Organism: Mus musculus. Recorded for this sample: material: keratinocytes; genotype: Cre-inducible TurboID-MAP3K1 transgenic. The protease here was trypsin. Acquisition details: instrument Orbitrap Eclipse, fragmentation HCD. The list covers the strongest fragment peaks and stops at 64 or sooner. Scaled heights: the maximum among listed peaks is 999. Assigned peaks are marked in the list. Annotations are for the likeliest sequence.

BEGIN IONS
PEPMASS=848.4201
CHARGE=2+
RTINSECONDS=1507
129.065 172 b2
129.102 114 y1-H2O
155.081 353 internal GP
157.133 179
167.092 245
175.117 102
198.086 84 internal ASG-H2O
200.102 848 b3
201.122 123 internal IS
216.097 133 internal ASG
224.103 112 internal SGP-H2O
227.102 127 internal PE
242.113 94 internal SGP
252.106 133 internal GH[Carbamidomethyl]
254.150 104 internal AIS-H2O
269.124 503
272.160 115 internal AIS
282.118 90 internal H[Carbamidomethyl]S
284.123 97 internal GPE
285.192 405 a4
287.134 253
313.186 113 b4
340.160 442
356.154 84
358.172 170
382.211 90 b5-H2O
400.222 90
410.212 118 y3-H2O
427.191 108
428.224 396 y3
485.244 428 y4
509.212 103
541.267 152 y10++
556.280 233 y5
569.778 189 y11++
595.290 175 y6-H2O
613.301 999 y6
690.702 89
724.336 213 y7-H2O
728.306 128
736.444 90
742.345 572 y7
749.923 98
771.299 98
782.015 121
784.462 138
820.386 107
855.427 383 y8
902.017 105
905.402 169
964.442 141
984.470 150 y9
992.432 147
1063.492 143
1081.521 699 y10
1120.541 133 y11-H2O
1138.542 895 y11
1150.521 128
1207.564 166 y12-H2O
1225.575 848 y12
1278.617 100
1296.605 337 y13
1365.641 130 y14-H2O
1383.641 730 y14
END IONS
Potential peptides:
- AGAISASGPELEGAGH[Carbamidomethyl]SK - more likely than not
Precursor neutral mass: 1694.826 Da